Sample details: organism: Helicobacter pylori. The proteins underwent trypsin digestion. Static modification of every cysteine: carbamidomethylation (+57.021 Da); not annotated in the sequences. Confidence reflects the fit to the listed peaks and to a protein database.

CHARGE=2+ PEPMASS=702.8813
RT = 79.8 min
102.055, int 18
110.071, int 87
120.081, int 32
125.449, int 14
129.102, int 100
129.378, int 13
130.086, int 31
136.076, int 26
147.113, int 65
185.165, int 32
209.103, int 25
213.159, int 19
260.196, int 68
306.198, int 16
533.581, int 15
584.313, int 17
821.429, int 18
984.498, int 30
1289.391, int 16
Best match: IVAHYGLEFDLK
Confidence: strong
Calculated monoisotopic mass: 1403.7449 Da; Precursor error: +2.2 ppm; Intensity explained: 89%; Organism: Helicobacter pylori; Order not fixed by the main ion series: I1-V2, A3-H4, G6-D10
Marked peaks: 147.113 (y(1)); 260.196 (y(2)); 821.429 (y(7)); 984.498 (y(8)); 213.159 (b(2)); 584.313 (b(5)); 129.102 (y(1)-H2O); 130.086 (y(1)-NH3); 185.165 (a(2)); 209.103 (int(AH)); 102.055 (immonium E); 110.071 (immonium H); 120.081 (immonium F); 136.076 (immonium Y)